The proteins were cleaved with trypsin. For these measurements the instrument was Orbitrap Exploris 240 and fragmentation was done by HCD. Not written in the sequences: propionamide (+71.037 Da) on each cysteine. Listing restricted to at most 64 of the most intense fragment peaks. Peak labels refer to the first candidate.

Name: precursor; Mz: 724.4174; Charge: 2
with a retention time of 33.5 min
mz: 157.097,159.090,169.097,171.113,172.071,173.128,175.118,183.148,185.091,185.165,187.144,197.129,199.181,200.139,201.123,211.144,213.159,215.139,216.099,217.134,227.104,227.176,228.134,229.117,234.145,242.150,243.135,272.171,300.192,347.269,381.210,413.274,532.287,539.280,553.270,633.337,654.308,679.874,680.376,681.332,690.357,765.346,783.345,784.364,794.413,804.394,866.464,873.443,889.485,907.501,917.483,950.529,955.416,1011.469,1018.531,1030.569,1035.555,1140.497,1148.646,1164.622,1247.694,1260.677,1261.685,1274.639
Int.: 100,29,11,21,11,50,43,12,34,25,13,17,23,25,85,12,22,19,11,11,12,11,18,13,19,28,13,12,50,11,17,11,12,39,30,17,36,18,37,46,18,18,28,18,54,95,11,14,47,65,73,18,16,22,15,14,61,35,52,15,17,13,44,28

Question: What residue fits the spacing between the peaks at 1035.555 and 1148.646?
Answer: The separation is 113.091, consistent with leucine or isoleucine (L/I) at residue mass 113.084.

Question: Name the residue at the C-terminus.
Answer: Arginine, symbol R.

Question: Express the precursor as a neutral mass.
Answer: It comes to 1446.820 Da, via (m/z − 1.00728) × 2.

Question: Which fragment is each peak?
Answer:
  175.118 y1 +R
  553.270 y4 +SYQ
  681.332 y5 +Q
  794.413 y6 +I
  907.501 y7 +L
  1035.555 y8 +Q
  1148.646 y9 +L
  1247.694 y10 +V
  201.123 b2 +SL
  300.192 b3 +V
  413.274 b4 +L
  889.485 y7-H2O
  1018.531 y8-NH3
  173.128 a2

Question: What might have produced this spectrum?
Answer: {"SLVLQLIQSYQR": "99%"}

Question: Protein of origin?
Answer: Sentrin-specific protease 3 (Senp3, Q9EP97), residues 352 to 363.